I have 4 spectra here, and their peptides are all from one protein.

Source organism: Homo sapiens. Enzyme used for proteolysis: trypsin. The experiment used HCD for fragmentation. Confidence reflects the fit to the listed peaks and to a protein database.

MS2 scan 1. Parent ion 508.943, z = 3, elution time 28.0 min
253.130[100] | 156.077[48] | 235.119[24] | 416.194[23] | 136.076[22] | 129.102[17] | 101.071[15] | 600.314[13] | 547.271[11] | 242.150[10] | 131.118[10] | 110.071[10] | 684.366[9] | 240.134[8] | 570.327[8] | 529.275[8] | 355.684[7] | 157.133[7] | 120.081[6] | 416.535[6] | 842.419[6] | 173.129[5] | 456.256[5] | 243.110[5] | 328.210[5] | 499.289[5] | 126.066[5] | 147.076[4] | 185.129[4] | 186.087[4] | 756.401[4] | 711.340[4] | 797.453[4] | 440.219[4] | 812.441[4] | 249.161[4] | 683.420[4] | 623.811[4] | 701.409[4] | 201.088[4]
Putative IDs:
#1 IQKEALGGQALYPH - 99%
Assignments: 253.130 = y2 | 156.077 = y1 | 235.119 = y2-H2O | 416.194 = y3 | 136.076 = Y immonium | 101.071 = Q immonium | 600.314 = y5 | 242.150 = b2 | 110.071 = H immonium | 570.327 = b5 | 529.275 = y4 | 157.133 = internal-AL-CO | 842.419 = y8 | 243.110 = internal-GGQ | 499.289 = b4 | 185.129 = internal-AL | 186.087 = internal-GQ | 711.340 = y6-NH3 | 797.453 = b8 | 201.088 = internal-EA

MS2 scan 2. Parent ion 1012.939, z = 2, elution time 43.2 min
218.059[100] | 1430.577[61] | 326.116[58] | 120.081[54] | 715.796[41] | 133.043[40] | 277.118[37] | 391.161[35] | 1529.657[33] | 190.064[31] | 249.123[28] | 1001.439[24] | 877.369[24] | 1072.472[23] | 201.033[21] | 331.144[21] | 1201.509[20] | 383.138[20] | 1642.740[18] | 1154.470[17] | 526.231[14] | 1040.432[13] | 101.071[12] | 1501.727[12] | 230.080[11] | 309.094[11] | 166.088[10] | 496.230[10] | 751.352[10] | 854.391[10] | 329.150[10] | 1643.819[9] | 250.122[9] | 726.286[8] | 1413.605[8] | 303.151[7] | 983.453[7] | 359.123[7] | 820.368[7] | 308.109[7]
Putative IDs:
#1 FENYGDKFAENDVIGC(+57.02)F - 99%
Assignments: 218.059 = internal-GC(+57.02) | 1430.577 = b12 | 326.116 = y2 | 120.081 = F immonium | 715.796 = b12^2 | 133.043 = C(cam) immonium | 277.118 = b2 | 391.161 = b3 | 1529.657 = b13 | 190.064 = internal-GC(+57.02)-CO | 249.123 = a2 | 1001.439 = b8 | 1072.472 = b9 | 331.144 = internal-IGC(+57.02) | 1201.509 = b10 | 383.138 = y3 | 1642.740 = b14 | 1154.470 = y10-NH3 | 166.088 = y1 | 359.123 = internal-END | 308.109 = y2-H2O

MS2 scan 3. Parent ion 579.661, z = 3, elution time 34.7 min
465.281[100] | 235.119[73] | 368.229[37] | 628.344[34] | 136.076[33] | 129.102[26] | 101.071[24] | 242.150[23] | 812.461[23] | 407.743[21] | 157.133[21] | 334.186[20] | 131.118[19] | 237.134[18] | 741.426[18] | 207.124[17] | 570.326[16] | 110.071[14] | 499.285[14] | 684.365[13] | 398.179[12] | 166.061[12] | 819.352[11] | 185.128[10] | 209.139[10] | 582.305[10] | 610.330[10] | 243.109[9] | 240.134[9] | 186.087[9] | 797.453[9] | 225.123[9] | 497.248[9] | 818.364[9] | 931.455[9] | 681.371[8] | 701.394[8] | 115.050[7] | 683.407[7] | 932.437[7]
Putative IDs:
#1 IQKEALGGQALYPHVL - 99%
Assignments: 465.281 = y4 | 235.119 = internal-PH | 368.229 = y3 | 628.344 = y5 | 136.076 = Y immonium | 101.071 = Q immonium | 242.150 = b2 | 812.461 = y7 | 157.133 = internal-AL-CO | 334.186 = internal-PHV | 237.134 = internal-HV | 741.426 = y6 | 207.124 = internal-PH-CO | 570.326 = b5 | 110.071 = H immonium | 499.285 = b4 | 684.365 = y13^2 | 398.179 = internal-YPH | 185.128 = internal-AL | 209.139 = internal-HV-CO | 243.109 = internal-GGQ | 186.087 = internal-GQ | 797.453 = b8 | 225.123 = b2-NH3 | 497.248 = internal-YPHV | 115.050 = internal-GG | 683.407 = b6

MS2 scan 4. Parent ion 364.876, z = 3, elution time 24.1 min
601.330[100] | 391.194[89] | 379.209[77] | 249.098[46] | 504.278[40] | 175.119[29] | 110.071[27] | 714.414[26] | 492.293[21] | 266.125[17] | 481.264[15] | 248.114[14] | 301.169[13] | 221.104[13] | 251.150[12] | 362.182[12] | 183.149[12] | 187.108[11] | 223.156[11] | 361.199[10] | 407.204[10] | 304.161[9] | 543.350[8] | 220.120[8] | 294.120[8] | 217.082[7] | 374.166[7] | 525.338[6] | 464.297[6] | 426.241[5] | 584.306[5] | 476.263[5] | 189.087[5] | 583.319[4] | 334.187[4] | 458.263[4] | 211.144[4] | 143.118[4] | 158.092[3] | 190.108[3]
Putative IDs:
#1 IQHLPLSER - 99%
Assignments: 601.330 = y5 | 391.194 = y3 | 379.209 = b3 | 504.278 = y4 | 175.119 = y1 | 110.071 = H immonium | 714.414 = y6 | 492.293 = b4 | 266.125 = internal-QH | 481.264 = y8-H2O^2 | 301.169 = y5^2 | 251.150 = internal-HL | 362.182 = b3-NH3 | 183.149 = internal-LP-CO | 223.156 = internal-HL-CO | 361.199 = b3-H2O | 304.161 = y2 | 217.082 = internal-SE | 374.166 = y3-NH3 | 464.297 = a4 | 426.241 = y7^2 | 584.306 = y5-NH3 | 476.263 = internal-QHLP | 189.087 = internal-SE-CO | 583.319 = y5-H2O | 211.144 = internal-LP | 158.092 = y1-NH3 | 190.108 = b3^2

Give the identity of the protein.
Heterogeneous nuclear ribonucleoprotein U-like protein 1 (HNRNPUL1, Q9BUJ2).

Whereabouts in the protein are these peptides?
FENYGDKFAENDVIGCF (316-332), IQKEALGGQALYPH (358-371), IQKEALGGQALYPHVL (358-373), IQHLPLSER (400-408).

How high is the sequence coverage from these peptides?
Coverage = 42/856 residues = 5%.